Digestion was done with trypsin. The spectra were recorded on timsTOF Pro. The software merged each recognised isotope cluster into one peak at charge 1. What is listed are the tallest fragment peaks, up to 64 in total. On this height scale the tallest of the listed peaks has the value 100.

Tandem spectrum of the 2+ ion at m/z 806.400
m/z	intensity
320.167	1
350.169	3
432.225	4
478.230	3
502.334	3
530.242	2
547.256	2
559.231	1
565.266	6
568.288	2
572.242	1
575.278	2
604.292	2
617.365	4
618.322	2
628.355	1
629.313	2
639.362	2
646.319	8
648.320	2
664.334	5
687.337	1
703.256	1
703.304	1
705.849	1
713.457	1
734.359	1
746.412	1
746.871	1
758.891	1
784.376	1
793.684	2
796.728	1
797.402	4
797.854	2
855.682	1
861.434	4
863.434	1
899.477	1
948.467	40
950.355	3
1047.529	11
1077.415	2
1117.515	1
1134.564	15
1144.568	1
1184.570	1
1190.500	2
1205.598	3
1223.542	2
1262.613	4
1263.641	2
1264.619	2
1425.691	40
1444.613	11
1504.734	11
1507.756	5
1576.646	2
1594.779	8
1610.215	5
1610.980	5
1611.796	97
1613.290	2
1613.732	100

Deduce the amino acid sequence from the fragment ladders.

The precursor m/z of 806.400 at charge 2+ translates to a neutral mass of 1610.785 Da.

y ladder, starting at 19.018 for water plus a proton, read from the C-terminus:
y? 502.334: +483.316 = an open gap
y? 617.365: +115.031 = D
y? 746.412: +129.047 = E
y? 861.434: +115.022 = D
y? 948.467: +87.033 = S
y? 1047.529: +99.062 = V
y? 1134.564: +87.035 = S
y? 1205.598: +71.034 = A
y? 1262.613: +57.015 = G
y? 1425.691: +163.078 = Y
From the last y ion to the intact peptide (MH+): 186.10 = possibly S + V

b-ion ladder, read starting at the N-terminus, from a single proton (1.007):
b? 350.169: +349.162 = possibly W + Y
b? 478.230: +128.061 = possibly Q, or A + G
b? 565.266: +87.036 = S
b? 664.334: +99.068 = V
b? 1223.542: +559.208 = an open gap
The last b ion falls 370.24 short of MH+ minus water, which corresponds to an open gap

Across the two ladders, b 1223.542 to the complement of y 502.334: 113.08 = L/I

These steps get as far as {186.10}YGASVSDEDL{370.24}, leaving the gaps open. L = Leu or Ile.

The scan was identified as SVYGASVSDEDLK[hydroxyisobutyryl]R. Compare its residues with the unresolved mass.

Gap 186.10 -> SV (186.100)
Gap 370.24 -> K[hydroxyisobutyryl]R (370.233)
Peptide mass: 1610.779 Da (calculated).

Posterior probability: 0.90
Ion assignments:
y3	502.334
y4	617.365
y5	746.412
y6	861.434
y7	948.467
y8	1047.529
y9	1134.564
y10	1205.598
y11	1262.613
y12	1425.691
b3	350.169
b5	478.230
b6	565.266
b7	664.334
b12	1223.542
y13-NH3	1507.756
b6-H2O	547.256
b7-H2O	646.319
precursor-H2O++	797.402
precursor	1611.796